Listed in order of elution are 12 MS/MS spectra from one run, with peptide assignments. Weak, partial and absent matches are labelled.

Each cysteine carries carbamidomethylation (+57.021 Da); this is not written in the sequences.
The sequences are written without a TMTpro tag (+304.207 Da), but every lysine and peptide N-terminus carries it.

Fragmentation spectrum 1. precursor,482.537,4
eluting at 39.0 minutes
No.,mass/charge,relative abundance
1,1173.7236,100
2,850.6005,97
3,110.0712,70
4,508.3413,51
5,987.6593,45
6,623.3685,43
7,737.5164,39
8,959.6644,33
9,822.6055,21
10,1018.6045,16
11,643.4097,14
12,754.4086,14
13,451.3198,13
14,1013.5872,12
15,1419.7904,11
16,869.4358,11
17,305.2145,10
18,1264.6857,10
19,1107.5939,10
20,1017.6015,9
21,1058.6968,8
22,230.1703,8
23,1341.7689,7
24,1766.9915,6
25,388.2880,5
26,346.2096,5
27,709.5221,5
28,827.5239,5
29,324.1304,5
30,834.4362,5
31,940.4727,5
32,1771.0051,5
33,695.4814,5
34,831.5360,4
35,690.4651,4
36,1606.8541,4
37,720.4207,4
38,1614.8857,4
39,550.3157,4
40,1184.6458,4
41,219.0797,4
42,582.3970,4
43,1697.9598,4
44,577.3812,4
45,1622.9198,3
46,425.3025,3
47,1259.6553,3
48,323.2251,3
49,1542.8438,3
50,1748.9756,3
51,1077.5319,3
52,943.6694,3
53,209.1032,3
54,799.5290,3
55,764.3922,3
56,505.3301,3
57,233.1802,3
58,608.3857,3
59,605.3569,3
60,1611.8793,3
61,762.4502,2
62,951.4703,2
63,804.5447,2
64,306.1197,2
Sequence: KIHADMDGK (0.99)
Theoretical neutral mass: 1926.1179 Da
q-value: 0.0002
Measured neutral mass: 1926.119 Da
Interpreted peaks: H immonium 110.0712, internal-HA 209.1032, whole tag 305.2145, internal-HAD 324.1304, y1 451.3198, y2 508.3413, y3-H2O 605.3569, y3 623.3685, a1 709.5221, b1 737.5164, y4 754.4086, a2 822.6055, b2 850.6005, y5 869.4358, y6 940.4727, a3 959.6644, b3 987.6593, b4 1058.6968, y7 1077.5319, b5 1173.7236, b7 1419.7904

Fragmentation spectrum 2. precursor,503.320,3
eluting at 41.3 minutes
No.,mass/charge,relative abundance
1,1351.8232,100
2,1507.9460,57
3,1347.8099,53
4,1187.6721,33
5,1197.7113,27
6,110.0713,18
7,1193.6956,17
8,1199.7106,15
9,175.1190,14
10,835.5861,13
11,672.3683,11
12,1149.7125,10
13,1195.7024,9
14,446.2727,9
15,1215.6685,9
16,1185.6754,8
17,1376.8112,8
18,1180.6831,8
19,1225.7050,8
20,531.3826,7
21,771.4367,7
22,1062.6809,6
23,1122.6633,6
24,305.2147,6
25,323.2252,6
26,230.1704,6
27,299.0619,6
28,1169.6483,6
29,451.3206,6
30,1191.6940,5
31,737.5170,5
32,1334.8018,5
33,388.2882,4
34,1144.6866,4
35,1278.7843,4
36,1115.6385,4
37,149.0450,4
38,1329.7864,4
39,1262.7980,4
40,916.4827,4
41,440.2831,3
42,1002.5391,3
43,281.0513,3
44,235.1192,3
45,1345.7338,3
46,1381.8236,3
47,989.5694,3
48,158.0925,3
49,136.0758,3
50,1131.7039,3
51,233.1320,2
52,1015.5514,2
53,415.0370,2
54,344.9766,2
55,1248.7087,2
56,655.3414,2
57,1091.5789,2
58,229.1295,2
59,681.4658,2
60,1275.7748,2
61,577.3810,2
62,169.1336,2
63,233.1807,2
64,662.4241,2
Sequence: KVPESLAR (0.90)
Theoretical neutral mass: 1506.9379 Da
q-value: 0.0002
Measured neutral mass: 1506.938 Da
Interpreted peaks: y1-NH3 158.0925, y1 175.1190, y2-NH3 229.1295, whole tag 305.2147, y4 446.2727, y6-NH3 655.3414, y6 672.3683, b1 737.5170, y7 771.4367, b4 1062.6809, b5-H2O 1131.7039, b5 1149.7125, b6 1262.7980, parent 1507.9460

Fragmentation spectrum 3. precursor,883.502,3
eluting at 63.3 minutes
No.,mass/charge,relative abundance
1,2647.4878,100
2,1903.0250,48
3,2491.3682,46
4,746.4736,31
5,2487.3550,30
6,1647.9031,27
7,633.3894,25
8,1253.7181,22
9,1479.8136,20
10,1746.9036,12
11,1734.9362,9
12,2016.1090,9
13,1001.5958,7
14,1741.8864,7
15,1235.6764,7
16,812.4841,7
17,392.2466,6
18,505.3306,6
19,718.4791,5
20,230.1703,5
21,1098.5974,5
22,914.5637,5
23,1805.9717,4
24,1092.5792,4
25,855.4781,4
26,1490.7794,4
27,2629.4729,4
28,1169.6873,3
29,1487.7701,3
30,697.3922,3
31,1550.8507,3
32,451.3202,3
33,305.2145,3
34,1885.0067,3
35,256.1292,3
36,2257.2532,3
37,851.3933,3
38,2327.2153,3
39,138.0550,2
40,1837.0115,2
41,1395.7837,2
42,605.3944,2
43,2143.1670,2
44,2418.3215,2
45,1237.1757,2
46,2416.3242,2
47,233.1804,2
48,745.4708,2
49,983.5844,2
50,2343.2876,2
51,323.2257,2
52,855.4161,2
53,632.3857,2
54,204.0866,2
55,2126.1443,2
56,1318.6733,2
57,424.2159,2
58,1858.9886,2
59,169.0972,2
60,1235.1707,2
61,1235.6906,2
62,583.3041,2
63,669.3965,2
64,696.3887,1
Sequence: SLQLPASPAPEPSTRPTYK (0.99)
Theoretical neutral mass: 2647.4830 Da
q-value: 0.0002
Measured neutral mass: 2647.484 Da
Interpreted peaks: internal-PA 169.0972, internal-PAS 256.1292, whole tag 305.2145, b1 392.2466, internal-PASPA 424.2159, y1 451.3202, b2 505.3306, a3 605.3944, b3 633.3894, a4 718.4791, b4 746.4736, y4 812.4841, b6 914.5637, b7-H2O 983.5844, b7 1001.5958, b9 1169.6873, y8 1253.7181, b11 1395.7837, y10 1479.8136, y11 1550.8507, y12 1647.9031, y13 1734.9362, y14 1805.9717, b15 1837.0115, y15-H2O 1885.0067, y15 1903.0250, y16 2016.1090, y17-H2O 2126.1443, y18 2257.2532

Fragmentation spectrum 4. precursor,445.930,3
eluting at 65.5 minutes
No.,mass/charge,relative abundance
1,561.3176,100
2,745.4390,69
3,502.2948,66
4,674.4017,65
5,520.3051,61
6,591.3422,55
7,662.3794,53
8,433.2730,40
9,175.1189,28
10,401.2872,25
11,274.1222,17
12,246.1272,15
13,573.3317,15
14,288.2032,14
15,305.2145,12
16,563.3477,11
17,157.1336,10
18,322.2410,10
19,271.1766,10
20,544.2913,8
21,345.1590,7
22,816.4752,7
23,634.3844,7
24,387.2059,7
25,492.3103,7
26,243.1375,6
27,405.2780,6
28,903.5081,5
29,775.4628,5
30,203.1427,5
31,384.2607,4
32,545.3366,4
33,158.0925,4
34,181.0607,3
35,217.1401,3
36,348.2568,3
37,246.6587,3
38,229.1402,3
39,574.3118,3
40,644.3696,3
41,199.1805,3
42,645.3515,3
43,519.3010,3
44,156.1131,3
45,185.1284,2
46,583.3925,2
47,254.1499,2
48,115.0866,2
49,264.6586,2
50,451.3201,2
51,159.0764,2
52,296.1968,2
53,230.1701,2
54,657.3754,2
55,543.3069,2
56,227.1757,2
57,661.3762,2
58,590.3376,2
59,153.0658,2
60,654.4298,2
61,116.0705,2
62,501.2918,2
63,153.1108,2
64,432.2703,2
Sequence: QSAALCLLR (0.99)
Theoretical neutral mass: 1334.7665 Da
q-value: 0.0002
Measured neutral mass: 1334.768 Da
Interpreted peaks: internal-AL-CO 157.1336, y1-NH3 158.0925, internal-SA 159.0764, y1 175.1189, internal-AL 185.1284, internal-LL-CO 199.1805, internal-LL 227.1757, internal-LC-CO 246.1272, y2-NH3 271.1766, internal-LC 274.1222, y2 288.2032, whole tag 305.2145, internal-ALC 345.1590, y3-NH3 384.2607, internal-LCL 387.2059, y3 401.2872, a1 405.2780, b1 433.2730, a2 492.3103, b2-H2O 502.2948, b2 520.3051, y4-H2O 543.3069, y4-NH3 544.2913, y4 561.3176, a3 563.3477, b3-H2O 573.3317, b3-NH3 574.3118, b3 591.3422, a4 634.3844, b4-H2O 644.3696, b4-NH3 645.3515, y5-NH3 657.3754, b4 662.3794, y5 674.4017, y6 745.4390, b5 775.4628, y7 816.4752, y8 903.5081

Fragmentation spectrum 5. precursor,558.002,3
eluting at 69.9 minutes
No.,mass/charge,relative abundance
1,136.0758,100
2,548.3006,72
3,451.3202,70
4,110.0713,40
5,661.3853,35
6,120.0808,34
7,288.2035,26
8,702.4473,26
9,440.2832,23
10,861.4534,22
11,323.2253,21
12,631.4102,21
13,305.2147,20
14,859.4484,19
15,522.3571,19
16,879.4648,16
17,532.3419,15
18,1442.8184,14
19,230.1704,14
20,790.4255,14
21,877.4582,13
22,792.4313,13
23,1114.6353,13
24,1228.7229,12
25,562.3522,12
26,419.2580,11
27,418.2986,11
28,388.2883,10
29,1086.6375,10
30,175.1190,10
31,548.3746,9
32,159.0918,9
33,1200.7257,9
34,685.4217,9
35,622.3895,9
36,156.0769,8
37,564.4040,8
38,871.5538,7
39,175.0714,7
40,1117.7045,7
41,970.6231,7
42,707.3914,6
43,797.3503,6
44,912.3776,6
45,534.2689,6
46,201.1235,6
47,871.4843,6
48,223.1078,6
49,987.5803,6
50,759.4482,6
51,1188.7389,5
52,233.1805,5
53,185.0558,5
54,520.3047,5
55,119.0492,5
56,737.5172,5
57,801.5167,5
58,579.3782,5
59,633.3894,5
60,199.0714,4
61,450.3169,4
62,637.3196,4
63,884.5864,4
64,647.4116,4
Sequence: LNVAVGEYAK (0.99)
Theoretical neutral mass: 1670.9853 Da
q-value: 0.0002
Measured neutral mass: 1670.984 Da
Interpreted peaks: Y immonium 136.0758, whole tag 305.2147, b1 418.2986, y1 451.3202, y2 522.3571, b2 532.3419, b3 631.4102, y3 685.4217, b4 702.4473, b5 801.5167, y5 871.4843, b7 987.5803

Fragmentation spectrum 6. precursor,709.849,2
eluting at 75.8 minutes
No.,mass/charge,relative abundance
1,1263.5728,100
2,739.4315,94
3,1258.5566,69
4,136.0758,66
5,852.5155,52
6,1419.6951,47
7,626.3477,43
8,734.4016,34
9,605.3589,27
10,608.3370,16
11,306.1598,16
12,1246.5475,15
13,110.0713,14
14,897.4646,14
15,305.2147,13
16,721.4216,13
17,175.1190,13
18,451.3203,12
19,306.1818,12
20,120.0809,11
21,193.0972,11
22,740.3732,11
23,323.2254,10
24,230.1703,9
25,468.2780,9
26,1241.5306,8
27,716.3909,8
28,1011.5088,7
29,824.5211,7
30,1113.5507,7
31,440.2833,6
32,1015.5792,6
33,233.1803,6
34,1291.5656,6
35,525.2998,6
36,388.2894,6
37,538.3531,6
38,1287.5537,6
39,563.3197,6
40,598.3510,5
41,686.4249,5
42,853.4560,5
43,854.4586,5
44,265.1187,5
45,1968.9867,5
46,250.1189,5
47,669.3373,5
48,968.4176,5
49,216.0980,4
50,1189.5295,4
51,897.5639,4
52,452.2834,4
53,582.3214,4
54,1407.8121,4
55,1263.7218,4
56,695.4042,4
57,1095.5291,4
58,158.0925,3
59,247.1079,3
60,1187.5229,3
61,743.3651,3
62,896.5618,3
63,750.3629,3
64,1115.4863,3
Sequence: FGCALMEMR (0.90)
Theoretical neutral mass: 1417.6841 Da
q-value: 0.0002
Measured neutral mass: 1417.683 Da
Interpreted peaks: F immonium 120.0809, y1-NH3 158.0925, y1 175.1190, whole tag 305.2147, y2 306.1598, b1 452.2834, b3 669.3373, b4 740.3732, y6 750.3629, b5 853.4560, b5 isotope 854.4586, b7-H2O 1095.5291, b7 1113.5507

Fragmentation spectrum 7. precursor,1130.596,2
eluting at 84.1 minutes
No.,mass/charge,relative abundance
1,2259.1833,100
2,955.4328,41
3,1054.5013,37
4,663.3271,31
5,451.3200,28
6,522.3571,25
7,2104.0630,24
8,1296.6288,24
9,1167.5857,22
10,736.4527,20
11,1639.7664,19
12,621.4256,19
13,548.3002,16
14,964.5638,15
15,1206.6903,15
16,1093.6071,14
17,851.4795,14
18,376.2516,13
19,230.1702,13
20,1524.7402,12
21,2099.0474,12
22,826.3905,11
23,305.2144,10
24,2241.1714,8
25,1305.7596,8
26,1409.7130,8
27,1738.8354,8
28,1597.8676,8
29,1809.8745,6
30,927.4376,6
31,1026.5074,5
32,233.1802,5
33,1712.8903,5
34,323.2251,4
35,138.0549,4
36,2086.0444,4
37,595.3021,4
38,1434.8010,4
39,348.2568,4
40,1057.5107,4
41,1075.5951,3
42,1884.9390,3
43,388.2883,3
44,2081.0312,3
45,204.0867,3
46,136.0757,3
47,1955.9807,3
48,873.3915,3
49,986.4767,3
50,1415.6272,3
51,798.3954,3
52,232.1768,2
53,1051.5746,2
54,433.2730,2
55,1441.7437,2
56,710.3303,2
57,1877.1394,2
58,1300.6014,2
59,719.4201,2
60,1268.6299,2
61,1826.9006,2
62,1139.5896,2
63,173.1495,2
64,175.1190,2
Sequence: AGDDYEVLELDDVAK (0.99)
Theoretical neutral mass: 2259.1768 Da
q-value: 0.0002
Measured neutral mass: 2259.177 Da
Interpreted peaks: Y immonium 136.0757, whole tag 305.2144, a1 348.2568, b1 376.2516, b2 433.2730, y1 451.3200, y2 522.3571, b3 548.3002, y3 621.4256, b4 663.3271, y4-NH3 719.4201, y4 736.4527, a5 798.3954, b5 826.3905, y5 851.4795, a6 927.4376, b6 955.4328, y6 964.5638, a7 1026.5074, b7 1054.5013, y7-H2O 1075.5951, y7 1093.6071, a8 1139.5896, b8 1167.5857, y8 1206.6903, a9 1268.6299, b9 1296.6288, y9 1305.7596, b10 1409.7130, y10 1434.8010, b11 1524.7402, y11 1597.8676, b12 1639.7664, y12 1712.8903, b13 1738.8354, b14 1809.8745, y14 1884.9390

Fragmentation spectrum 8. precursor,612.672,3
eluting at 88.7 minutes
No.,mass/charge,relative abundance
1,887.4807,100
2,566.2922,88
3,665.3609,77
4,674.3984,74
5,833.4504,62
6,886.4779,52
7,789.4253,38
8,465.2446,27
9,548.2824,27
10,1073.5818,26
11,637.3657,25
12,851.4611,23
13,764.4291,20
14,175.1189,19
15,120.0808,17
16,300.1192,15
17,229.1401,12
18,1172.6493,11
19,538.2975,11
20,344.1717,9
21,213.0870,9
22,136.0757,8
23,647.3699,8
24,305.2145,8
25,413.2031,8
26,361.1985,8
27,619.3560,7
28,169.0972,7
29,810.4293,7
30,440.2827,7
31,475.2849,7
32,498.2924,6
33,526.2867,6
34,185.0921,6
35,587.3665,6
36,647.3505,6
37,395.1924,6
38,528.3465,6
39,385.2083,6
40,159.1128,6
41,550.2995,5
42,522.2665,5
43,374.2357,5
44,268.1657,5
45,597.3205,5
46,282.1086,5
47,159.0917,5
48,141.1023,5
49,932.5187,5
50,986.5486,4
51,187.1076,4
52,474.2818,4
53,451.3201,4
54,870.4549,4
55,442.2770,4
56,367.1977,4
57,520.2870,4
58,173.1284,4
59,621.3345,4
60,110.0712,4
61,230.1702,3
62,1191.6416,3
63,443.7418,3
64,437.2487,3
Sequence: CTVVSVPDSLLWR (0.99)
Theoretical neutral mass: 1834.9936 Da
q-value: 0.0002
Measured neutral mass: 1834.994 Da
Interpreted peaks: W immonium 159.0917, internal-VS-CO 159.1128, internal-VS-H2O 169.0972, y1 175.1189, internal-PD-CO 185.0921, internal-VS 187.1076, internal-PD 213.0870, internal-PDS-H2O 282.1086, internal-PDS 300.1192, whole tag 305.2145, y2-NH3 344.1717, y2 361.1985, internal-PDSL 413.2031, a1 437.2487, y7++ 443.7418, b1 465.2446, y3 474.2818, internal-PDSLL 526.2867, a2 538.2975, b2-H2O 548.2824, b2 566.2922, y4 587.3665, a3 637.3657, b3-H2O 647.3505, b3 665.3609, y5 674.3984, b4 764.4291, y6 789.4253, b5-H2O 833.4504, b5 851.4611, y7 886.4779, b6-H2O 932.5187

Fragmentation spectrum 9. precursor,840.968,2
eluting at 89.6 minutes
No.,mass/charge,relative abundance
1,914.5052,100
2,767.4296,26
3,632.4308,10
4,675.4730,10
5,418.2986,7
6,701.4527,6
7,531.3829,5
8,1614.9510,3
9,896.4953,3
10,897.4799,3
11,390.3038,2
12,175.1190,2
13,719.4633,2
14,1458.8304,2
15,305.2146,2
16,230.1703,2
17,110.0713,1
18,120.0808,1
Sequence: VSEFFMNAK (0.45) / another sequence or form (0.55)
Measured neutral mass: 1679.921 Da
Interpreted peaks: F immonium 120.0808, whole tag 305.2146, b4 767.4296, b5-H2O 896.4953, y5-NH3 897.4799, b5 914.5052

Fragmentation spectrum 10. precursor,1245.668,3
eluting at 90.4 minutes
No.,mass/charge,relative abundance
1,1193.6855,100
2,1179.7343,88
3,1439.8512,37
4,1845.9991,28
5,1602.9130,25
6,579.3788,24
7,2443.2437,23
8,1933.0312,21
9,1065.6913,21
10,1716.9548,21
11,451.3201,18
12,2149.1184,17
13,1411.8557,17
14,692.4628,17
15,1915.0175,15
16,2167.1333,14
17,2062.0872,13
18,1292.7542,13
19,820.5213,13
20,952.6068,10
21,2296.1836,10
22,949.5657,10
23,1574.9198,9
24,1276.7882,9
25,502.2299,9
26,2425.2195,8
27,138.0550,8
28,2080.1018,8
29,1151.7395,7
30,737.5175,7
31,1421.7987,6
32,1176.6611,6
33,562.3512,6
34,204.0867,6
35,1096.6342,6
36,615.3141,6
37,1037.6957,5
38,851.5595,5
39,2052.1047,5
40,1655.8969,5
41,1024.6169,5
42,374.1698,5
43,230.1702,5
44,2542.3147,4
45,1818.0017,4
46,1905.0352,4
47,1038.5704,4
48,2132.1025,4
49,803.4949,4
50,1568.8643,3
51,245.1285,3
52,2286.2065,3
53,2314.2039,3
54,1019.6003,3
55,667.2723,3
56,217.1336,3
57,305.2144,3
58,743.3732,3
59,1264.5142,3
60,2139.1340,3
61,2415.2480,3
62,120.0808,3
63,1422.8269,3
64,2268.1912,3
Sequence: KNTLNPYYNESFSFEVPFEQIQK (0.99)
Theoretical neutral mass: 3733.9813 Da
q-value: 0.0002
Measured neutral mass: 3733.982 Da
Interpreted peaks: F immonium 120.0808, internal-PF-CO 217.1336, internal-PF 245.1285, whole tag 305.2144, internal-PFE 374.1698, y1 451.3201, internal-PFEQ 502.2299, y2-NH3 562.3512, y2 579.3788, internal-PFEQI 615.3141, internal-PYYNE 667.2723, y3 692.4628, b1 737.5175, internal-PFEQIQ 743.3732, y4-NH3 803.4949, y4 820.5213, b2 851.5595, y5 949.5657, b3 952.6068, a4 1037.6957, b4 1065.6913, y6 1096.6342, a5 1151.7395, y7-NH3 1176.6611, b5 1179.7343, y7 1193.6855, b6 1276.7882, y8 1292.7542, a7 1411.8557, y9 1421.7987, b7-NH3 1422.8269, b7 1439.8512, y10 1568.8643, a8 1574.9198, b8 1602.9130, y11 1655.8969, b9 1716.9548, a10 1818.0017, b10 1845.9991, a11 1905.0352, b11-H2O 1915.0175, b11 1933.0312, a12 2052.1047, b12-H2O 2062.0872, b12 2080.1018, a13 2139.1340, b13-H2O 2149.1184, b13 2167.1333, a14 2286.2065, b14 2314.2039, a15 2415.2480, b15-H2O 2425.2195, b15 2443.2437, b16 2542.3147

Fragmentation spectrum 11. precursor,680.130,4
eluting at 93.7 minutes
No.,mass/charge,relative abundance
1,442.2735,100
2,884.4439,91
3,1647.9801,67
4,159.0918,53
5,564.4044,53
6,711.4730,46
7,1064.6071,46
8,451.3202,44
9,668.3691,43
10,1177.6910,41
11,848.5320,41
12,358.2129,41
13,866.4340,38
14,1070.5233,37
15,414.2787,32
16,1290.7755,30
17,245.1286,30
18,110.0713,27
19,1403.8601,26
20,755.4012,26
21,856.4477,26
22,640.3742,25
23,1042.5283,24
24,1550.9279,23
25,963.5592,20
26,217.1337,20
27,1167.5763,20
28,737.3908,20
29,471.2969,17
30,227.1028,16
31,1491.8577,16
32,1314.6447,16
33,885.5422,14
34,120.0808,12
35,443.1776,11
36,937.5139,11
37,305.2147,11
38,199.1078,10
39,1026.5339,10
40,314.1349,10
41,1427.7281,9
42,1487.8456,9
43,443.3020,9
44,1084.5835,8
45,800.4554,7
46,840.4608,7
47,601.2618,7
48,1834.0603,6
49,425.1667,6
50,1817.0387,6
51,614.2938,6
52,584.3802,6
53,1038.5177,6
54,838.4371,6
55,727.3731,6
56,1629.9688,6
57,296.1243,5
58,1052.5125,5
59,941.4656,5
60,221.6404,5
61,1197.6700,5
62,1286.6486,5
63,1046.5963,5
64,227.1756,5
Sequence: HPESEWPFLIITDHFLK (0.99)
Theoretical neutral mass: 2716.4874 Da
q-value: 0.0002
Measured neutral mass: 2716.491 Da
Interpreted peaks: H immonium 110.0713, F immonium 120.0808, W immonium 159.0918, internal-PE-CO 199.1078, internal-PF-CO 217.1337, b1++ 221.6404, internal-PE 227.1028, internal-LI 227.1756, internal-PF 245.1286, internal-PES-H2O 296.1243, whole tag 305.2147, internal-PES 314.1349, internal-PFL 358.2129, a1 414.2787, b1 442.2735, internal-PESE 443.1776, y1 451.3202, internal-PFLI 471.2969, y2 564.4044, internal-PFLII 584.3802, a3 640.3742, b3 668.3691, y3 711.4730, b4-H2O 737.3908, b4 755.4012, y4 848.5320, a5 856.4477, b5-H2O 866.4340, b5 884.4439, y5 963.5592, a6 1042.5283, y6-H2O 1046.5963, b6-H2O 1052.5125, y6 1064.6071, b6 1070.5233, b7 1167.5763, y7 1177.6910, a8 1286.6486, y8 1290.7755, b8 1314.6447, y9 1403.8601, b9 1427.7281, y10 1550.9279, y11-H2O 1629.9688, y11 1647.9801, y12-NH3 1817.0387, y12 1834.0603

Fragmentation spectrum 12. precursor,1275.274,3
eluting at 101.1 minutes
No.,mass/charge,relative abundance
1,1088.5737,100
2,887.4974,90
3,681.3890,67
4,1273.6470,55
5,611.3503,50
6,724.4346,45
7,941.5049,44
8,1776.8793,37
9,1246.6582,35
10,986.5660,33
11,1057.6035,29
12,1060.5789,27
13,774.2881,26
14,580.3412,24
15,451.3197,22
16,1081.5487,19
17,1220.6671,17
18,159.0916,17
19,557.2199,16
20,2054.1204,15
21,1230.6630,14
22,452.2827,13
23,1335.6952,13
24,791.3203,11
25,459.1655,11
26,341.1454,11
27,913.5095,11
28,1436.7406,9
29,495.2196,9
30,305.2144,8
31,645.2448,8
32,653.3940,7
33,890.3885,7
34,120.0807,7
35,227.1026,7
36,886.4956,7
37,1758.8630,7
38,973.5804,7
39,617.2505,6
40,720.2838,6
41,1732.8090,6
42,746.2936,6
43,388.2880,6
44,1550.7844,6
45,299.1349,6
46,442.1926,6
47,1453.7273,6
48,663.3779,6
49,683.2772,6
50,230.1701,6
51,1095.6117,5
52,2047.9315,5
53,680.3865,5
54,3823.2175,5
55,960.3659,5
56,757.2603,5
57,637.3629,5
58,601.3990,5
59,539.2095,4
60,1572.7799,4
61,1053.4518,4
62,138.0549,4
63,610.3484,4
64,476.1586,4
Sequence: FQTPYFWPSNCWEPENTDYAVYLCK (0.99)
Theoretical neutral mass: 3822.7984 Da
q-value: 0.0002
Measured neutral mass: 3822.800 Da
Interpreted peaks: F immonium 120.0807, W immonium 159.0916, internal-EP 227.1026, internal-PSN 299.1349, whole tag 305.2144, internal-PEN 341.1454, internal-PENT 442.1926, y1 451.3197, b1 452.2827, internal-PSNC 459.1655, internal-CWE 476.1586, internal-PENTD 557.2199, b2 580.3412, y2 611.3503, internal-PSNCW 645.2448, a3 653.3940, b3-H2O 663.3779, b3 681.3890, internal-PENTDY 720.2838, y3 724.4346, internal-PSNCWE 774.2881, y4 887.4974, a5 913.5095, b5 941.5049, y5 986.5660, y6 1057.6035, a6 1060.5789, b6 1088.5737, y7 1220.6671, y8 1335.6952, y9 1436.7406, y10 1550.7844, b10 1572.7799, b11 1732.8090, y12-H2O 1758.8630, y12 1776.8793, b13 2047.9315

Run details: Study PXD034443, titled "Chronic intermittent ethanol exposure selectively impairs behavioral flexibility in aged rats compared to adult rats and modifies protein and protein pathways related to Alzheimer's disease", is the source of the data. Species: Rattus norvegicus. Recorded for this sample: material: hippocampus; time: young adult (8 weeks old at start); tmt mix: ethanol gavage and water gavage rats; fraction: 10. Enzymatic digestion was performed using trypsin. The instrument used was Q Exactive HF.